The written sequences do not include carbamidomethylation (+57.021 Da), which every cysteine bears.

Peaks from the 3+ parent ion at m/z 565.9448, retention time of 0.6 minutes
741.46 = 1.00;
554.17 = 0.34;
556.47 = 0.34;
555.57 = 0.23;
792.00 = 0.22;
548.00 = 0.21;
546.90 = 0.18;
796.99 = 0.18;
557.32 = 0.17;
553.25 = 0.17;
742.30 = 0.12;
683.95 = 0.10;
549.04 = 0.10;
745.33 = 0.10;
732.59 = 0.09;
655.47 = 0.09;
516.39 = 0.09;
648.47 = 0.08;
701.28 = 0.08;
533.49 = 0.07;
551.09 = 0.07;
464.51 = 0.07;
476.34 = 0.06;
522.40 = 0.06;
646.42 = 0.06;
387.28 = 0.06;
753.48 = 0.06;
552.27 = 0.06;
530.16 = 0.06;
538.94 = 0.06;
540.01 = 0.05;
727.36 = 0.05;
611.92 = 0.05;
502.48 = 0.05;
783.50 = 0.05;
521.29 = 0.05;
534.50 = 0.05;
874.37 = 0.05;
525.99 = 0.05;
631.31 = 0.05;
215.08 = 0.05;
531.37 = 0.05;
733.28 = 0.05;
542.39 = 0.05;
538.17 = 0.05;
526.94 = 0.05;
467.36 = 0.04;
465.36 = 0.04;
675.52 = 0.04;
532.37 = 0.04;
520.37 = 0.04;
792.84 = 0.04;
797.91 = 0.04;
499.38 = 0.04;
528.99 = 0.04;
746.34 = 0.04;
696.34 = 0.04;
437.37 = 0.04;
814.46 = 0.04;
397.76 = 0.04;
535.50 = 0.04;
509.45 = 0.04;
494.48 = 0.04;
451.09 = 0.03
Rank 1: LTDAGHQVENDEVIR
Estimated confidence: 0.99
Other contenders: -
Elemental formula: C70H114N22O27
Calculated monoisotopic mass: 1694.8224 Da
Precursor error: -5.8 ppm
Share of listed intensity explained: 33%
Bonds covered: 9 of 14
Measured neutral mass: 1694.813 Da
Labelled peaks:
741.46  y13++
792.00  y14++
683.95  y12++
745.33  y6
732.59  y13-H2O++
655.47  b12++
516.39  y4
648.47  y11++
387.28  y3
874.37  y7
631.31  y5
215.08  b2
746.34  y6 isotope

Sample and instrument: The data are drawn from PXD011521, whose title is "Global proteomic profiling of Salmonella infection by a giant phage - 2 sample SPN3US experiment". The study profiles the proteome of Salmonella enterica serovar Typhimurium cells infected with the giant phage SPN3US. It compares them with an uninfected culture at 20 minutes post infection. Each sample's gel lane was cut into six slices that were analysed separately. The enzyme used for digestion was trypsin. Instrument: LTQ Orbitrap Velos. The fragment scans are low resolution (about ±0.5 m/z).